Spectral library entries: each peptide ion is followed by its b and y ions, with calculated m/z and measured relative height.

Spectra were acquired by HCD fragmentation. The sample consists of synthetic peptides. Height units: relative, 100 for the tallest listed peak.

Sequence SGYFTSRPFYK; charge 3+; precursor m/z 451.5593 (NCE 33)
898.478;100 (y7)
523.277;89 (y8 2+)
797.430;53 (y6)
147.113;50 (y1)
449.743;47 (y7 2+)
1045.547;44 (y8)
145.061;30 (b2)
310.176;27 (y2)
554.297;21 (y4)
604.809;16 (y9 2+)
633.319;14 (y10 2+)
399.219;13 (y6 2+)
710.398;8 (y5)
308.124;7 (b3)

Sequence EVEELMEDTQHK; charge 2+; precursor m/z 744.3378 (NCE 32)
888.388;100 (y7)
1001.472;67 (y8)
757.348;58 (y6)
229.118;40 (b2)
1259.557;40 (y10)
628.305;36 (y5)
284.172;35 (y2)
1130.515;32 (y9)
358.161;26 (b3)
513.278;24 (y4)
487.203;20 (b4)
147.113;17 (y1)
501.240;14 (y8 2+)
630.282;14 (y10 2+)
600.288;11 (b5)
444.698;6 (y7 2+)
565.761;6 (y9 2+)

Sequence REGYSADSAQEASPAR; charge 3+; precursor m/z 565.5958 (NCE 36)
501.278;100 (y5)
630.321;90 (y6)
779.332;86 (b7)
758.379;54 (y7)
430.241;53 (y4)
866.364;46 (b8)
937.401;40 (b9)
343.209;39 (y3)
664.305;33 (b6)
593.268;31 (b5)
175.119;23 (y1)
506.236;21 (b4)
1065.460;12 (b10)
829.416;8 (y8)
172.108;7 (y3 2+)
433.686;6 (b8 2+)
246.156;5 (y2)
286.151;4 (b2)
916.448;4 (y9)
332.656;3 (b6 2+)
469.204;3 (b9 2+)
597.755;3 (b11 2+)
1031.475;3 (y10)
215.624;2 (y4 2+)
390.170;2 (b7 2+)

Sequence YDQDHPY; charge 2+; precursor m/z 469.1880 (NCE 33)
279.134;100 (y2)
774.305;97 (y6)
659.278;31 (y5)
279.098;22 (b2)
416.193;21 (y3)
531.220;15 (y4)
182.081;10 (y1)
756.295;10 (b6)
522.183;3 (b4)
407.156;2 (b3)

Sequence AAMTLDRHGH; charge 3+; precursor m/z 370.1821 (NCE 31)
156.077;100 (y1)
418.212;40 (y7 2+)
835.417;28 (y7)
483.732;25 (y8 2+)
734.369;24 (y6)
621.285;23 (y5)
143.081;22 (b2)
213.098;19 (y2)
367.688;12 (y6 2+)
519.251;11 (y9 2+)
506.258;10 (y4)
311.146;7 (y5 2+)
350.157;6 (y3)
253.633;5 (y4 2+)

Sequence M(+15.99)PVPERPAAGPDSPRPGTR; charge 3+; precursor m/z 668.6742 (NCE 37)
385.717;100 (y7 2+)
639.831;20 (y13 2+)
823.413;16 (b7)
344.164;15 (b3)
175.119;13 (y1)
430.241;13 (y4)
830.929;10 (y16 2+)
245.095;9 (b2)
342.201;6 (y6 2+)
770.427;6 (y7)
1234.589;6 (b12)
555.786;3 (y11 2+)
1022.509;3 (b10)
483.247;2 (b9 2+)
491.757;2 (y9 2+)
591.305;2 (y12 2+)
787.891;2 (b15 2+)
880.464;2 (y17 2+)
915.452;2 (b18 2+)
928.990;2 (y18 2+)
965.487;2 (b9)

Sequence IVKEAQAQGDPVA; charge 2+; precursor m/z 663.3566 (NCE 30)
286.176;100 (y3)
1040.537;86 (b10)
520.772;25 (b10 2+)
213.160;18 (b2)
669.393;17 (b6)
740.430;16 (b7)
868.489;16 (b8)
541.334;11 (b5)
569.299;10 (b11 2+)
657.320;10 (y7)
1113.553;9 (y11)
470.297;7 (b4)
586.283;6 (y6)
189.123;5 (y2)
458.225;5 (y5)
925.510;5 (b9)
434.748;4 (b8 2+)
1137.590;3 (b11)
1212.622;3 (y12)
401.203;2 (y4)

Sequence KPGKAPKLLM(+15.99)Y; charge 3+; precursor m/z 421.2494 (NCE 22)
540.834;100 (b10 2+)
182.081;63 (y1)
567.323;62 (y10 2+)
467.316;17 (b9 2+)
555.285;11 (y4)
390.720;9 (y6 2+)
329.117;7 (y2)
411.271;6 (b4)
780.432;6 (y6)
226.155;4 (b2)
241.658;4 (b5 2+)
283.176;4 (b3)
482.309;4 (b5)
410.774;3 (b8 2+)
426.238;2 (y7 2+)
490.286;2 (y8 2+)
518.797;2 (y9 2+)
683.380;2 (y5)
851.470;2 (y7)
442.201;1 (y3)